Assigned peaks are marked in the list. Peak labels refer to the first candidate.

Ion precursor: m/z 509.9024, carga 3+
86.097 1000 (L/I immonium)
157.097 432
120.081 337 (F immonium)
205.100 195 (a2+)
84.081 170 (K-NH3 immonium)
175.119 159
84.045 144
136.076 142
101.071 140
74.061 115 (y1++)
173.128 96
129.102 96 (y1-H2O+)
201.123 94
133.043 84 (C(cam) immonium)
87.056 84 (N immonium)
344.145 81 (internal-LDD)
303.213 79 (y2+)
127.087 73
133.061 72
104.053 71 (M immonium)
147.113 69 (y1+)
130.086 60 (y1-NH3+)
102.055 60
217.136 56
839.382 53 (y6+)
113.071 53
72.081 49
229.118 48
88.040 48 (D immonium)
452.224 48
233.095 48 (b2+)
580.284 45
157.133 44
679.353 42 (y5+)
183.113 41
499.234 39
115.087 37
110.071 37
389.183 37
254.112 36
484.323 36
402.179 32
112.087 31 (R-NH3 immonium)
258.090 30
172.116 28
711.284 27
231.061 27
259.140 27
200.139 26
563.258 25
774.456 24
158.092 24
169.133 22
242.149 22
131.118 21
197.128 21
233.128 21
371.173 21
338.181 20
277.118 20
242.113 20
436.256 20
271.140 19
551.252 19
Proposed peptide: TMLDDLC(cam)NFDRK
Confidence: fairly confident
Modified residues: carbamidomethylation on C7
Chemical formula: C63H102N18O22S2
Precursor mass error: -0.2 ppm
Explained intensity: 51%
Backbone bonds with an ion: 5 of 11
Order taken from the database: T1-M2, L3-L6, N8-D10

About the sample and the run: Protein cleavage by trypsin. MS2 fragmentation method: HCD.